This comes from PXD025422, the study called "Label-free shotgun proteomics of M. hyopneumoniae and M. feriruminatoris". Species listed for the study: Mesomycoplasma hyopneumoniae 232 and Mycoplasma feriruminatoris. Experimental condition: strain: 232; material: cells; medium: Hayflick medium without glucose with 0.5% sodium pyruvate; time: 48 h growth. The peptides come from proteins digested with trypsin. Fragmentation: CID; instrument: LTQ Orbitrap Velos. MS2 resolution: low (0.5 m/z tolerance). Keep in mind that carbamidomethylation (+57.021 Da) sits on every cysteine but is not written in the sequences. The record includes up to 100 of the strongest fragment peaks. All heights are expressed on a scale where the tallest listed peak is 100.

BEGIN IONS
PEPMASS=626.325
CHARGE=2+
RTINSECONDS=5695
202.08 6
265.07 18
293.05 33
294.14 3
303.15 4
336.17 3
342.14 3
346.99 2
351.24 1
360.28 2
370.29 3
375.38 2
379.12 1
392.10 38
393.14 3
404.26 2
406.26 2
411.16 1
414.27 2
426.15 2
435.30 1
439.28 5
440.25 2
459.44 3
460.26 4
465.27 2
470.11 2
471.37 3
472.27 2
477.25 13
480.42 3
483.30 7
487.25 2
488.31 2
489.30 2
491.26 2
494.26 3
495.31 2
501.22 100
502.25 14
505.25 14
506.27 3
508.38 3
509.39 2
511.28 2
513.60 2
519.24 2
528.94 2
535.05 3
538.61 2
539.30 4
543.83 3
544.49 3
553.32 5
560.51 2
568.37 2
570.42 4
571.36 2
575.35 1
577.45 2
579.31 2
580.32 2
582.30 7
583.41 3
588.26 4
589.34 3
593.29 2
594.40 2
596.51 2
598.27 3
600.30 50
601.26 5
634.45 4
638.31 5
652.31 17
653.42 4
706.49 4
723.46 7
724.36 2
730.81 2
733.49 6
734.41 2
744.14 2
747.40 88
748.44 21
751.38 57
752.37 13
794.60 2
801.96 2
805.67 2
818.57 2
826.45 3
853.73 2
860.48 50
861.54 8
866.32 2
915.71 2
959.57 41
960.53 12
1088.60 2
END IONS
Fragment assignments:
303.15	y2 +HF
404.26	y3 +T
501.22	y4 +P
600.30	y5 +V
747.40	y6 +F
860.48	y7 +L
959.57	y8 +V
1088.60	y9 +E
293.05	b2 +YE
392.10	b3 +V
505.25	b4 +L
652.31	b5 +F
751.38	b6 +V
483.30	y4-H2O
582.30	y5-H2O
265.07	a2
477.25	a4
393.14	b3 isotope
502.25	y4 isotope
506.27	b4 isotope
583.41	y5-H2O isotope
601.26	y5 isotope
653.42	b5 isotope
748.44	y6 isotope
752.37	b6 isotope
861.54	y7 isotope
960.53	y8 isotope
Top candidate: YEVLFVPTHF (firm, 99%)
Mods: none; Calculated monoisotopic mass: 1250.6336 Da; Cleavages seen: 8 of 9; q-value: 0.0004; Protein match: Thioredoxin domain-containing protein (mhp009, Q602E1); Position in protein: 634-643; Taxon: Mesomycoplasma hyopneumoniae; Measured neutral mass: 1250.635 Da; Order not shown by the fragments: H9-F10